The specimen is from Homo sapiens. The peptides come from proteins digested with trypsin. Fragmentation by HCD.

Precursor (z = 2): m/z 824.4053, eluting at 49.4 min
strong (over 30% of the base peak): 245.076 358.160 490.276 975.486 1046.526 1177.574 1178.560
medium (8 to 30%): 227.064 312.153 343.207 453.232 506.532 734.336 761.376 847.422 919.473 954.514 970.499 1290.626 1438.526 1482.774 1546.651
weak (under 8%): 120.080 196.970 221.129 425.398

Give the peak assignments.
120.080 imm F, 227.064 b2-H2O, 245.076 b2, 343.207 y3, 358.160 b3, 453.232 b4-H2O, 490.276 y4, 734.336 y6, 847.422 y7, 975.486 y9, 1046.526 y10, 1177.574 y11, 1290.626 y12

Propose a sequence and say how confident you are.
EDILMAGALEDFPAR, very high

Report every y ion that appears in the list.
y3, y4, y6, y7, y9, y10, y11 and y12.

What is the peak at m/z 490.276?
m/z 490.276, ion y4, the last 4 residues (FPAR), charge 1+.